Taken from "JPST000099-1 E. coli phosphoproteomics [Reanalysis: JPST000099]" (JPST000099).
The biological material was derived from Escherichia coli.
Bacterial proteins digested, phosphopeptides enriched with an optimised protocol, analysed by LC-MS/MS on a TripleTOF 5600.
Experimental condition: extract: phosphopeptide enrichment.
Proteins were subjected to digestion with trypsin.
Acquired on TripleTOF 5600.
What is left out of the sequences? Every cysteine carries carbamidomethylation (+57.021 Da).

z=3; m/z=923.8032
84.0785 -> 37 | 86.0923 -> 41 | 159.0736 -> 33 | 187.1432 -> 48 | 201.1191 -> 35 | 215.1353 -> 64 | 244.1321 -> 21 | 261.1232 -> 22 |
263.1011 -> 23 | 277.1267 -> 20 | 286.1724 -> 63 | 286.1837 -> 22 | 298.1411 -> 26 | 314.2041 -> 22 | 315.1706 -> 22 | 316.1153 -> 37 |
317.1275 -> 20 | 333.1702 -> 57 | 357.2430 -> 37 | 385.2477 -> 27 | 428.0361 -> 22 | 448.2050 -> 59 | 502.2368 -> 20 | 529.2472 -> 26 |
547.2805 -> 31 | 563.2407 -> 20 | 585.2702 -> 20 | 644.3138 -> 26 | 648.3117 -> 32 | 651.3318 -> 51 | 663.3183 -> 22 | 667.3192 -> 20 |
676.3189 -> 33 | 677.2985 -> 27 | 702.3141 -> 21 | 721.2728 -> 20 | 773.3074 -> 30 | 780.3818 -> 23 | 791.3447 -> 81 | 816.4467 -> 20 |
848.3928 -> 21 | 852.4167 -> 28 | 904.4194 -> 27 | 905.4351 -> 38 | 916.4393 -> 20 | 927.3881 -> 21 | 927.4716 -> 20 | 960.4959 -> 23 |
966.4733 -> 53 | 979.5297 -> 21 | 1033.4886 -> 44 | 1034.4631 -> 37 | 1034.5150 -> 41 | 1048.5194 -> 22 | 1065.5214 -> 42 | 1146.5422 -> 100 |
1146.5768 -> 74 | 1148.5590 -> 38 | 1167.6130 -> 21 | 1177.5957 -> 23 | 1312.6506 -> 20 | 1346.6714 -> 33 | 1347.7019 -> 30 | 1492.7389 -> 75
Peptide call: TIAVYDLGGGTFDISIIEIDEVDGEK, high, 90%
Chemical formula: C123H193N27O45
Calculated monoisotopic mass: 2768.3644 Da
Bond coverage: 12 of 25
Neutral mass: 2768.388 Da
Order taken from the database: T1-I2, Y5-T11, F12-I14, S15-I16, D23-K26
What each peak is: y4+ at 448.2050, y5+ at 547.2805, y6+ at 676.3189, y7+ at 791.3447, y8+ at 904.4194, y9+ at 1033.4886, y10+ at 1146.5422, y12+ at 1346.6714, b2+ at 215.1353, b3+ at 286.1724, b4+ at 385.2477, b11+ at 1048.5194, y3-H2O+ at 315.1706, y15-H2O++ at 852.4167, b12-H2O+ at 1177.5957, b15-H2O+ at 1492.7389, a2+ at 187.1432